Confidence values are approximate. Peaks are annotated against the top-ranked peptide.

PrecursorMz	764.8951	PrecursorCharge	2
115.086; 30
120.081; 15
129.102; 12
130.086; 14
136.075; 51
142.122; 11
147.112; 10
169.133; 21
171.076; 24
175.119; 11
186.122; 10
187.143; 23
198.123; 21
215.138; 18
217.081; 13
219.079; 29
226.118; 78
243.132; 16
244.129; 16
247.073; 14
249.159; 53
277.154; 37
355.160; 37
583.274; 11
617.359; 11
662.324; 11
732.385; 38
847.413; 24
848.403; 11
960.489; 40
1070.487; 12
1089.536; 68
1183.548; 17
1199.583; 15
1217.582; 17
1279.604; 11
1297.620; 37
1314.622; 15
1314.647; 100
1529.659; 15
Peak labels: 617.36 = y5 | 732.39 = y6 | 847.41 = y7 | 960.49 = y8 | 1089.54 = y9 | 1314.65 = y11 | 215.14 = b2 | 243.13 = y2-H2O | 1199.58 = y10-H2O | 1297.62 = y11-NH3 | 187.14 = a2 | 198.12 = internal PQ-CO | 217.08 = internal SE | 226.12 = internal PQ | 355.16 = internal PQE | 583.27 = internal PQEID
Leading candidate: LTPQEIDDRLSEL
Match probability: 99%
Modifications: none; Elemental formula: C65H109N17O25; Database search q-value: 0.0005

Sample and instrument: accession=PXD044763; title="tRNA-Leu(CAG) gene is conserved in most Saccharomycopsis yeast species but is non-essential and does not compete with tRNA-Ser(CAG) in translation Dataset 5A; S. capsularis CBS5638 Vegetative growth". The sample analysed here came from Saccharomycopsis capsularis. The sample: strain: CBS5638; material: cells; time: 3 days (vegetative growth); medium: YPD agar. Proteolysis was carried out with trypsin. Instrument used: Q Exactive. Charge deconvolution was applied to those fragments whose charge was readable.